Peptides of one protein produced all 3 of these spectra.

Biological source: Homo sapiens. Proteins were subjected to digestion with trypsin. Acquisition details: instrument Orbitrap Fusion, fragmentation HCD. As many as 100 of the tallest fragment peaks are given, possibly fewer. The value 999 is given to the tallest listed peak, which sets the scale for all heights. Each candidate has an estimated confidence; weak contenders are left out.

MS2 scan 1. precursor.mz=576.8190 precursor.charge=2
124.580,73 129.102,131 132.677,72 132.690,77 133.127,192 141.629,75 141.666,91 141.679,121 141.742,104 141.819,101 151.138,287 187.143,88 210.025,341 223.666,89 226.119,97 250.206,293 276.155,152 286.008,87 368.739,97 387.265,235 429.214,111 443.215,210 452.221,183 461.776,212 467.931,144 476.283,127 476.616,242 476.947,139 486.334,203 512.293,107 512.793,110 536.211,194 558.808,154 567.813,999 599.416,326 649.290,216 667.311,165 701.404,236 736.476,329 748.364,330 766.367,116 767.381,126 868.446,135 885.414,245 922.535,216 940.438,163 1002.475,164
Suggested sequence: ETGEHLVHVK[+4.0251], 99%
Ions assigned:
  151.138 y(1)
  250.206 y(2)
  387.265 y(3)
  486.334 y(4)
  599.416 y(5)
  736.476 y(6)
  368.739 y(6)(2+)
  922.535 y(8)
  461.776 y(8)(2+)
  512.293 y(9)(2+)
  667.311 b(6)
  766.367 b(7)
  452.221 b(8)(2+)
  133.127 y(1)-H2O
  536.211 b(5)-H2O
  649.290 b(6)-H2O
  748.364 b(7)-H2O
  885.414 b(8)-H2O
  443.215 b(8)-H2O(2+)
  567.813 p-H2O(2+)
  512.793 y(9)(2+) M+1

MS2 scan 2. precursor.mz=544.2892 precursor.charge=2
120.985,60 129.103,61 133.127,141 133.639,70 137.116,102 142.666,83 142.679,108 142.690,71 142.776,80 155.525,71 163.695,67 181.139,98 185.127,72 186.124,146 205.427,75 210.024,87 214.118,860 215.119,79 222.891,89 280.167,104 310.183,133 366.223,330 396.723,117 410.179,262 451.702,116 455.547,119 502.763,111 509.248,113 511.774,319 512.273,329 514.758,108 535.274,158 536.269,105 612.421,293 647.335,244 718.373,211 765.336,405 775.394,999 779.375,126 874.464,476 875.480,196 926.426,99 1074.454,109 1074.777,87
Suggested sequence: VNVGAGSHPNK[+8.0142], 99%
Ions assigned:
  366.223 y(3)
  647.335 y(6)
  718.373 y(7)
  775.394 y(8)
  874.464 y(9)
  214.118 b(2)
  137.116 y(1)-H2O
  186.124 a(2)

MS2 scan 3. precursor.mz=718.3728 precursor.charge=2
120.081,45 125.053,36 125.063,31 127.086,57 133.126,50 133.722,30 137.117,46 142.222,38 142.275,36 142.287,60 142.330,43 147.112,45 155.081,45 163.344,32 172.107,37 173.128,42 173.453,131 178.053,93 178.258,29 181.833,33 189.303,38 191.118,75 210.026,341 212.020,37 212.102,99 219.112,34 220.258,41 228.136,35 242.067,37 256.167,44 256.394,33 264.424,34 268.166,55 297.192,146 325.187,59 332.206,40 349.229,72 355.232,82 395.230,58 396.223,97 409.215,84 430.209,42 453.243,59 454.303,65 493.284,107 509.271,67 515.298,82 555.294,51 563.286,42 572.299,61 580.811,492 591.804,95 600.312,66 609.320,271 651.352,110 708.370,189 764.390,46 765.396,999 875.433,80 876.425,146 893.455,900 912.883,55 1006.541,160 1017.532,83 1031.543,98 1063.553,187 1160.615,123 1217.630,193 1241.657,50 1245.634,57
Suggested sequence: AFGPGLQGGSAGSPAR[+6.0201], 99%
Ions assigned:
  349.229 y(3)
  493.284 y(5)
  651.352 y(7)
  708.370 y(8)
  765.396 y(9)
  893.455 y(10)
  1006.541 y(11)
  1063.553 y(12)
  1160.615 y(13)
  580.811 y(13)(2+)
  1217.630 y(14)
  609.320 y(14)(2+)
  219.112 b(2)
  430.209 b(5)
  332.206 y(3)-NH3
  875.433 y(10)-H2O
  876.425 y(10)-NH3
  572.299 y(13)-NH3(2+)
  600.312 y(14)-H2O(2+)
  191.118 a(2)
  127.086 int. GP-CO
  155.081 int. GP
  212.102 int. GPG
  268.166 int. PGL
  325.187 int. GPGL
  396.223 int. PGLQ
  453.243 int. PGLQG
  120.081 imm. F

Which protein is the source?
Filamin-A (FLNA, P21333).